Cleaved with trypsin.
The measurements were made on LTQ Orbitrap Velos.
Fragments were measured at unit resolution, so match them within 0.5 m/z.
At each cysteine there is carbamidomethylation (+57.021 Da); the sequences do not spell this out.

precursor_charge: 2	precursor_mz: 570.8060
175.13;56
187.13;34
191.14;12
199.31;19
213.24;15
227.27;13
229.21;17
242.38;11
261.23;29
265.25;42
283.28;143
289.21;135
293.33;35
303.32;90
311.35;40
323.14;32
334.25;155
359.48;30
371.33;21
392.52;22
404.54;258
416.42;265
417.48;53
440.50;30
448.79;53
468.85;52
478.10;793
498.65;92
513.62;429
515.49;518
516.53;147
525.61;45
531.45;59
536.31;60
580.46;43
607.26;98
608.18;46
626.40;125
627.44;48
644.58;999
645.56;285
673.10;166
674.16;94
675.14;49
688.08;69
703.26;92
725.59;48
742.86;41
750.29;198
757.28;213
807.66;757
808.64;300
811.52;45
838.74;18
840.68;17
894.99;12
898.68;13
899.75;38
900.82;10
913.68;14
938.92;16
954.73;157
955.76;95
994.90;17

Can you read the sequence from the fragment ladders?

The precursor has m/z 570.8060 and charge 2+, which gives a neutral mass of 1139.597 Da.

Start at 19.018 (water plus a proton) and follow the y series from the C-terminus:
y1 175.13: +156.11 = R
y2 303.32: +128.19 = K/Q
y3 416.42: +113.10 = L/I
y4 515.49: +99.07 = V
y5 644.58: +129.09 = E
y6 807.66: +163.08 = Y
y7 954.73: +147.07 = F
Remainder from the last y ion to MH+: 185.87 = tentatively W, or A + D, or E + G, or S + V, order unknown

Start at 1.007 (a proton) and follow the b series from the N-terminus:
b 187.13: +186.12 = tentatively W, or A + D, or E + G, or S + V, order unknown
b 334.25: +147.12 = F
b 626.40: +292.15 = tentatively E + Y, order unknown

Sequence with mass gaps: [gap 186.12]FYEVL(K/Q)R. Leu and Ile weigh the same, so both are written L.

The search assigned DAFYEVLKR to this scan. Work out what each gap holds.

The gap of 186.12 is DA, calculated 186.064.
Total: 1139.598 Da calculated, 1139.597 Da from the precursor.

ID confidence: almost certain
Interpreted peaks:
175.13: y1
187.13: b2
303.32: y2
334.25: b3
404.54: y6++
416.42: y3
417.48: y3 M+1
478.10: y7++
513.62: y8++
515.49: y4
516.53: y4 M+1
626.40: b5
644.58: y5
645.56: y5 M+1
807.66: y6
808.64: y6 M+1
954.73: y7
955.76: y7 M+1